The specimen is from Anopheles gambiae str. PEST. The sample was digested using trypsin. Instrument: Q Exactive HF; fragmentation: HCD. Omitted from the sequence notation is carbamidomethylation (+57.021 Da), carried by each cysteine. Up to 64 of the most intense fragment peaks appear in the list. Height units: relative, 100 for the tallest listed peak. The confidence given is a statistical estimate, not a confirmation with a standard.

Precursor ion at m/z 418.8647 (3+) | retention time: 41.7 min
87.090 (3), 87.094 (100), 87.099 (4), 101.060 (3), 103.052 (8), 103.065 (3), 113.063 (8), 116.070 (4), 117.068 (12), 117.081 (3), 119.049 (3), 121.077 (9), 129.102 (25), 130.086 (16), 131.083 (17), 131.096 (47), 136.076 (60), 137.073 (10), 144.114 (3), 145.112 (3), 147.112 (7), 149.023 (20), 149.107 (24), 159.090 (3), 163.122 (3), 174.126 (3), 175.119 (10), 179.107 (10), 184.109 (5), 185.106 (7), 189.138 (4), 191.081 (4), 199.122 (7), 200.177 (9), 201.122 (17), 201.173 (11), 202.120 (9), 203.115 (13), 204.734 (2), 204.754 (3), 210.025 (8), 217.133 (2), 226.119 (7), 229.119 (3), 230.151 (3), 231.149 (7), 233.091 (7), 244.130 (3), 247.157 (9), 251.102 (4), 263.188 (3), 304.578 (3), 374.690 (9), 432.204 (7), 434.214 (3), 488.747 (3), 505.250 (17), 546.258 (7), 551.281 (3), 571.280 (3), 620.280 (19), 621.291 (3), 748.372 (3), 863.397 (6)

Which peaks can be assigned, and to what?
136.076: immonium Y
175.119: y1
251.102: a2
374.690: y6++
432.204: y7++
434.214: y3
488.747: y8++
505.250: y4
546.258: y9++
620.280: y5
748.372: y6
863.397: y7

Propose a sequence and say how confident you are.
YDLDKDACVR (confidence 0.99)

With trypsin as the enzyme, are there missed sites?
1: after K5.

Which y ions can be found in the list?
y1, y3, y4, y5, y6, y7, y8 and y9.

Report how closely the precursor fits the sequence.
The error is +1.0 ppm, given a calculated m/z of 418.8643.

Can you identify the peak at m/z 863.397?
m/z 863.397 is assigned as y7, that is, the last 7 residues (DKDACVR), charge 1+.